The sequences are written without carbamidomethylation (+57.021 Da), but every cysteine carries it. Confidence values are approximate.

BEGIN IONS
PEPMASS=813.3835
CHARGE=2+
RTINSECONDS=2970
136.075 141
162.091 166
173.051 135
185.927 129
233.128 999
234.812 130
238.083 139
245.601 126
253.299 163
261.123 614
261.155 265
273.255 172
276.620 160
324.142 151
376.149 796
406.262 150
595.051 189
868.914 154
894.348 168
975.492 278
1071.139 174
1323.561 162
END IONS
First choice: [+26.0157]-YADFQNEMNLINK, probability 0.40
Peaks accounted for:
- Imm-Y, 136.08
- a1+, 162.09
- a2+, 233.13
- b2+, 261.12
- y2+, 261.16
- b3+, 376.15
- y8+, 975.49

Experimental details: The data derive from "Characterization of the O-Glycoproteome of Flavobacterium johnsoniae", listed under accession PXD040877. Species sampled: Flavobacterium johnsoniae UW101. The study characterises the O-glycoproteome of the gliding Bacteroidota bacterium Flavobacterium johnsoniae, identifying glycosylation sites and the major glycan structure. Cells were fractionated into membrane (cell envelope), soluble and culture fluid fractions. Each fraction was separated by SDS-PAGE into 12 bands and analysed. Sample conditions: strain: UW101; extract: SDS-PAGE gel bands, trypsin digest. Digestion enzyme: trypsin. The measurements were made on Orbitrap Fusion Lumos.